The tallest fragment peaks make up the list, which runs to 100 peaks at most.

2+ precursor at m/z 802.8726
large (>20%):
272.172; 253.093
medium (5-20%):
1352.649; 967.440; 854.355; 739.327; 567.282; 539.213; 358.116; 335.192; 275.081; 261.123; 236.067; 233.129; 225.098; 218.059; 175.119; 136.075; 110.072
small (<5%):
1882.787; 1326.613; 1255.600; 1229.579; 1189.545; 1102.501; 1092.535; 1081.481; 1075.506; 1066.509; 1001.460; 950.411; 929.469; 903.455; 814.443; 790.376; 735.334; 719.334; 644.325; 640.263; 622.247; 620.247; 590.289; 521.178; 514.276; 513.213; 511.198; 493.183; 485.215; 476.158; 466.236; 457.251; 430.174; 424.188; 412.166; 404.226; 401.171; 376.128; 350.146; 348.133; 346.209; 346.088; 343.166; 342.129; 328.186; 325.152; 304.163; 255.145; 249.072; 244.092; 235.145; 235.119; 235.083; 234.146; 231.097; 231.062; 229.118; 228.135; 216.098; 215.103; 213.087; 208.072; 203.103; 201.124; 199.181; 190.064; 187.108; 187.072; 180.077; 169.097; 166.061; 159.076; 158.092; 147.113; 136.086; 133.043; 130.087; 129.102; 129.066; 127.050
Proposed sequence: DHPYYDTIVNDPR
Confidence in the match: high
Other possibilities: none
Precursor error: +2.5 ppm; Share of listed intensity explained: 55%; Bonds covered: 7 of 12; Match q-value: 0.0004
Fragment annotation: 175.119 y1, 272.172 y2, 814.443 y7, 929.469 y8, 1092.535 y9, 1255.600 y10, 1352.649 y11, 253.093 b2, 350.146 b3, 513.213 b4, 158.092 y1-NH3, 255.145 y2-NH3, 1075.506 y9-NH3, 235.083 b2-H2O, 225.098 a2, 485.215 a4, 213.087 DP internal, 233.129 PY-CO internal, 235.119 HP internal, 261.123 PY internal, 424.188 PYY internal, 539.213 PYYD internal, 640.263 PYYDT internal, 110.072 Imm-H, 136.075 Imm-Y

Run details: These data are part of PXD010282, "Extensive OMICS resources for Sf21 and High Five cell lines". The study covers Spodoptera frugiperda and Trichoplusia ni. The digest was prepared with trypsin. The peak lists were processed by MaxQuant, which moves fragments of known charge to their 1+ m/z.